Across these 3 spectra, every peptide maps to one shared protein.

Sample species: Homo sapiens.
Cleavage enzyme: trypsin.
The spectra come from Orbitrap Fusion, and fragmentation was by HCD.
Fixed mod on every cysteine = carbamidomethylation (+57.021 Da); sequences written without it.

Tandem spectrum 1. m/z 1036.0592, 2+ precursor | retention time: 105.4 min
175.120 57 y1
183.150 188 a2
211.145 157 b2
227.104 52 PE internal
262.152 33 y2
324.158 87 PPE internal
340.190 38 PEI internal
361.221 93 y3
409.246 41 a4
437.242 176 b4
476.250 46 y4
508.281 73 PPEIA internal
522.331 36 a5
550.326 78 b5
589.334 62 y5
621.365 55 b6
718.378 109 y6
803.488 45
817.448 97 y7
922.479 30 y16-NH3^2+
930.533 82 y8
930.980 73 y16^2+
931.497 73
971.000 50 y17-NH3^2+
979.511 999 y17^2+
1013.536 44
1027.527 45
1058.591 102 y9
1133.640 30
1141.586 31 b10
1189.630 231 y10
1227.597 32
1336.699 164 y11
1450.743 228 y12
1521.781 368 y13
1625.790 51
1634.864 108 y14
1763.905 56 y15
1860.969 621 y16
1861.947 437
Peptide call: LPPEIANFMQLVELDVSR - secure, 99%

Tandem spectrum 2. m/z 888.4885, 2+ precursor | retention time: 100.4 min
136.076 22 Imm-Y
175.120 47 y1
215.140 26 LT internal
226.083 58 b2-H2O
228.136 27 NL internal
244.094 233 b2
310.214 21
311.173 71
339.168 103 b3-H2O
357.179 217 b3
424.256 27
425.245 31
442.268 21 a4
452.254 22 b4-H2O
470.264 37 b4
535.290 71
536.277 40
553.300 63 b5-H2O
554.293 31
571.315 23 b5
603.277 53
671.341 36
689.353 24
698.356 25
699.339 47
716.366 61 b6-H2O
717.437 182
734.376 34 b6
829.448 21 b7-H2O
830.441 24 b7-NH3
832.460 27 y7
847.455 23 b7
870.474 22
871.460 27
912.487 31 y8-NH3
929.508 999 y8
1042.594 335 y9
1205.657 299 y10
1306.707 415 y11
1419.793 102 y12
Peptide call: ENLLTYLPDSLTQLR - secure, 99%

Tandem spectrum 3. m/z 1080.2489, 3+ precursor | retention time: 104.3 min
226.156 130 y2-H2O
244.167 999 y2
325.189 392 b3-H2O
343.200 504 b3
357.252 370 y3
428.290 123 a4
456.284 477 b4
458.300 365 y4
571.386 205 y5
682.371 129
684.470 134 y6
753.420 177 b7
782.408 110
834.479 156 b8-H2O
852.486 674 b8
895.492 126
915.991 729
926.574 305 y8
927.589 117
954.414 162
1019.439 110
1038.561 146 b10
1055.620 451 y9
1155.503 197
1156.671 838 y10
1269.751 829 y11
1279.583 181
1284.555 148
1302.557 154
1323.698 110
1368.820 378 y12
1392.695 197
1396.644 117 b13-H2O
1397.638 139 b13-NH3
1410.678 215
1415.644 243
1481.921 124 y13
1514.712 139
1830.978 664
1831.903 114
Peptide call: LTQLPEAVGECESLTELVLTENQLLTLPK - secure, 99%

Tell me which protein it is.
Leucine-rich repeat-containing protein 1 (LRRC1, Q9BTT6).

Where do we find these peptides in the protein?
LPPEIANFMQLVELDVSR (74-91), ENLLTYLPDSLTQLR (160-174), LTQLPEAVGECESLTELVLTENQLLTLPK (278-306).

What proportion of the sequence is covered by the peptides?
62/524 residues (12%).